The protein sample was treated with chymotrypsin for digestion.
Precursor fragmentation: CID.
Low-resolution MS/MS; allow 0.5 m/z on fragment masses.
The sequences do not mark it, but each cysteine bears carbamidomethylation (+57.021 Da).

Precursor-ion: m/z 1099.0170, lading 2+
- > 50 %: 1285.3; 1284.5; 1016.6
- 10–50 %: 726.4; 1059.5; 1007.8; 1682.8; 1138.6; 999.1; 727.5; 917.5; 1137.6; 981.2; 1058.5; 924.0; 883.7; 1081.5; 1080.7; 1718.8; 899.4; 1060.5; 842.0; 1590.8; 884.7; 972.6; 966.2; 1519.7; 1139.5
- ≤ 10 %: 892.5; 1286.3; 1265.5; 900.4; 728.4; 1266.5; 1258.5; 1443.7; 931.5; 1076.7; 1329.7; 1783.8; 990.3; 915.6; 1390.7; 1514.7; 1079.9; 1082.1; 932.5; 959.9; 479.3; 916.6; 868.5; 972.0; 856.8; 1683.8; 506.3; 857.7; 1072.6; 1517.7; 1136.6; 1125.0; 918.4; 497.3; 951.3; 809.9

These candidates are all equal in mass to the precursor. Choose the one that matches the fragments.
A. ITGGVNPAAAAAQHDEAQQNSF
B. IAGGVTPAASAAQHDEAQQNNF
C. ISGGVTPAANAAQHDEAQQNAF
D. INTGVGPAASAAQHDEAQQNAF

(C)
Number of matched b and y ions: 3 for A, 3 for B, 20 for C and 14 for D.

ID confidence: 0.99
Fragment assignments:
479.3,y4
497.3,b6-H2O
726.4,a9
842.0,y16++
868.5,b10
892.5,y17++
924.0,b19++
981.2,b20++
999.1,y20++
1016.6,b21++
1059.5,y9
1060.5,y9 isotope
1138.6,b13
1139.5,b13 isotope
1329.7,y12
1390.7,b15
1443.7,y13
1514.7,y14
1519.7,b16
1590.8,b17
1682.8,y16
1683.8,y16 isotope
1718.8,b18
1783.8,y17